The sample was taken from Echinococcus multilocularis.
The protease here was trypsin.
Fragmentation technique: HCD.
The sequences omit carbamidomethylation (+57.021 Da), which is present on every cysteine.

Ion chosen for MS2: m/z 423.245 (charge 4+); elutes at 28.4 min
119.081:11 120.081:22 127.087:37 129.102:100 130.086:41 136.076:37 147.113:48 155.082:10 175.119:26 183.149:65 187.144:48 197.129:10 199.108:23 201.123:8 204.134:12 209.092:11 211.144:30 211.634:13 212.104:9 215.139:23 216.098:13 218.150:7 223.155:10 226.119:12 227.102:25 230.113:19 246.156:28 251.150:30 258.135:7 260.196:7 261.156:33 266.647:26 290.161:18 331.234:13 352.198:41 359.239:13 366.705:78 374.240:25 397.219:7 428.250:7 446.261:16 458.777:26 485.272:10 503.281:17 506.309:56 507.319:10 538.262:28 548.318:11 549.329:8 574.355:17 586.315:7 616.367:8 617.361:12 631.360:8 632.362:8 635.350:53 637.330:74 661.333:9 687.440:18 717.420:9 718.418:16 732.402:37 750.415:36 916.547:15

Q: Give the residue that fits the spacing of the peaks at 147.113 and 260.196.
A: It works out to 113.083, which fits leucine or isoleucine (L/I) (residue mass 113.084).

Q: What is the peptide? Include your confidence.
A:
* GPNKYTITQIKDALK 0.99

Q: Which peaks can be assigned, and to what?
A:
127.087	a2
129.102	y1-18
130.086	y1-17
136.076	imm Y
147.113	y1
155.082	b2
260.196	y2
331.234	y3
397.219	b4
428.250	y4-18
446.261	y4
458.777	y8^2
485.272	internal-QIKD
506.309	y9-18^2
574.355	y5
661.333	b6
687.440	y6
916.547	y8
Another precursor seems to contribute: HLTPVTLELGGK, 3+, precursor 422.25. Ions: y2 204.134, b2 251.150, y3 261.156, b3 352.198, y4 374.240, y5 503.281, b5 548.318, y6 616.367